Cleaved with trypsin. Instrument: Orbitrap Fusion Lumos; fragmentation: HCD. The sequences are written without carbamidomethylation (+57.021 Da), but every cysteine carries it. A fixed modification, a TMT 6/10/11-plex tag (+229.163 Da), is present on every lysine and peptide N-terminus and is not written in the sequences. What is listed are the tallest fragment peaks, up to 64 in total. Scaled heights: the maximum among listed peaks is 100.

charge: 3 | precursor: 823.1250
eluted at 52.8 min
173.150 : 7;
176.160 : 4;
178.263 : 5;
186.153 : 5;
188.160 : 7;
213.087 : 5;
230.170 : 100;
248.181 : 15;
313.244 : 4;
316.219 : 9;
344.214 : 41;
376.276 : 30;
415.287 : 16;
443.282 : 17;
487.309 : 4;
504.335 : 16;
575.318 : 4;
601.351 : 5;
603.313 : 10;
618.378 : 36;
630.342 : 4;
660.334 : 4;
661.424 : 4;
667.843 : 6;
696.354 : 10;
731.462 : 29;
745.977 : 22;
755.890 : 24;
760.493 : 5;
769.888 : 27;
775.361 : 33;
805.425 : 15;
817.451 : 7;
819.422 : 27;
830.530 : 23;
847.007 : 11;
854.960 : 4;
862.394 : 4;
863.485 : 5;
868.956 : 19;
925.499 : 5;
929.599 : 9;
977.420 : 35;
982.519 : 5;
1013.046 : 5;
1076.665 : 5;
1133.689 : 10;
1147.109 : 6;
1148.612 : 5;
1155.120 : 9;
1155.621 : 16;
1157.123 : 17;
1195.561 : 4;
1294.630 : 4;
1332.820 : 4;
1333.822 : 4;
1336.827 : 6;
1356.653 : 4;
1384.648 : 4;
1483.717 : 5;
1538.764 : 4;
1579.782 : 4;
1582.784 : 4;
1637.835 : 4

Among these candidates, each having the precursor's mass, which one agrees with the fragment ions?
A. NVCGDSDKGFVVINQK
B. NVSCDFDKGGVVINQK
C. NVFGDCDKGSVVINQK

A, which is NVCGDSDKGFVVINQK.

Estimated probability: 99%
Assignments: 376.276 (y1), 504.335 (y2), 618.378 (y3), 731.462 (y4), 830.530 (y5), 929.599 (y6), 1076.665 (y7), 1133.689 (y8), 745.977 (y9 2+), 847.007 (y11 2+), 1013.046 (y14 2+), 344.214 (b1), 443.282 (b2), 603.313 (b3), 660.334 (b4), 775.361 (b5), 862.394 (b6), 977.420 (b7), 667.843 (b8 2+), 696.354 (b9 2+), 1538.764 (b10), 769.888 (b10 2+), 1637.835 (b11), 819.422 (b11 2+), 868.956 (b12 2+), 925.499 (b13 2+), 982.519 (b14 2+), 487.309 (y2-NH3), 601.351 (y3-NH3), 316.219 (a1), 415.287 (a2), 575.318 (a3), 817.451 (precursor-NH3 3+), 661.424 (int(KGFV)), 230.170 (cleaved tag)